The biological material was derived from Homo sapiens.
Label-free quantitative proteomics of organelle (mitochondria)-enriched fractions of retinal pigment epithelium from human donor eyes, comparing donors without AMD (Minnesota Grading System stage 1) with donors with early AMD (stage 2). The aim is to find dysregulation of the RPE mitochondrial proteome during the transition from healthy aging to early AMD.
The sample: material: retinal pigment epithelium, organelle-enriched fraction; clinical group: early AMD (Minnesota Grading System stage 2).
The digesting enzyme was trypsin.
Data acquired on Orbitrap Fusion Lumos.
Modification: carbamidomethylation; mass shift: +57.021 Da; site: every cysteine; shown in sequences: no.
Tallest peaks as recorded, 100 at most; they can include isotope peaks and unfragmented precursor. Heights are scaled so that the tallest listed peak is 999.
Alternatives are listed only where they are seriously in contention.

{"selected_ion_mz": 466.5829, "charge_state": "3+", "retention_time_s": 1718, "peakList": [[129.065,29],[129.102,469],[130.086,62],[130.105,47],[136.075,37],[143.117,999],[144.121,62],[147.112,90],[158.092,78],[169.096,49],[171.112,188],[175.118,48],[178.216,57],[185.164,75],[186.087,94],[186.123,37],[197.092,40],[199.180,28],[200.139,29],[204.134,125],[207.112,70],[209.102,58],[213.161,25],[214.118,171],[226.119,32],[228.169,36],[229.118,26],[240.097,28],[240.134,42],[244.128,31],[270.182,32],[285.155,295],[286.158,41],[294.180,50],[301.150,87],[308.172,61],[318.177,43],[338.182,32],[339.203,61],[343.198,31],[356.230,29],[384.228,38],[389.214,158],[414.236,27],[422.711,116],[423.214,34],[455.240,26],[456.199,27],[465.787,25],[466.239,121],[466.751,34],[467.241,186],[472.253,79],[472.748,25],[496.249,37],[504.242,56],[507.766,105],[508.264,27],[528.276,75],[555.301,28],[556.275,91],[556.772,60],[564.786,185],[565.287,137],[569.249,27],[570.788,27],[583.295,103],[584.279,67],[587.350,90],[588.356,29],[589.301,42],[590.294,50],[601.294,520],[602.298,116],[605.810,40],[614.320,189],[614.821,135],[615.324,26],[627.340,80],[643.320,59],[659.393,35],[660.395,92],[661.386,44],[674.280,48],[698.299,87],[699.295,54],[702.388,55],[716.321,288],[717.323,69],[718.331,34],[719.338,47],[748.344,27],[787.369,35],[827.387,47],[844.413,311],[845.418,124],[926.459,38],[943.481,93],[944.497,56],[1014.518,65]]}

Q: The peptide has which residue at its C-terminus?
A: K, lysine.

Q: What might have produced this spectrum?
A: GIVNAVKDPDANGK
Assignment confidence: 99%

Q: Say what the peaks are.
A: y1-18 at 129.102, y1-17 at 130.086, y1-18 M+1 at 130.105, a2 at 143.117, a2 M+1 at 144.121, y1 at 147.112, int NA-28 at 158.092, b2 at 171.112, int IV-28 at 185.164, int NA at 186.087, y2-18 at 186.123, y2 at 204.134, int IV at 213.161, int VN at 214.118, int VK at 228.169, int KD at 244.128, b3 at 270.182, int VNA at 285.155, int VNA M+1 at 286.158, y6(2+) at 301.150, y3 at 318.177, int VKD at 343.198, a4 at 356.230, b4 at 384.228, y4 at 389.214, int AVKD at 414.236, y8(2+) at 422.711, y8(2+) M+1 at 423.214, y5 at 504.242, y10(2+) at 507.766, y10(2+) M+1 at 508.264, y11-17(2+) at 556.275, y11-17(2+) M+1 at 556.772, y11(2+) at 564.786, y11(2+) M+1 at 565.287, b12-17(2+) at 589.301, y6 at 601.294, y6 M+1 at 602.298, y12-17(2+) at 605.810, y12(2+) at 614.320, y12(2+) M+1 at 614.821, y12(2+) M+2 at 615.324, y7 at 716.321, y7 M+1 at 717.323, y7 M+2 at 718.331, y8-17 at 827.387, y8 at 844.413, y8 M+1 at 845.418, y9-17 at 926.459, y9 at 943.481, y10 at 1014.518

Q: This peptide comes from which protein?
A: NADH dehydrogenase [ubiquinone] 1 alpha subcomplex subunit 9, mitochondrial (NDUFA9, Q16795), residues 248 to 261.

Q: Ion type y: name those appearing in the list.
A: y1, y2, y3, y4, y5, y6, y7, y8, y9, y10, y11 and y12.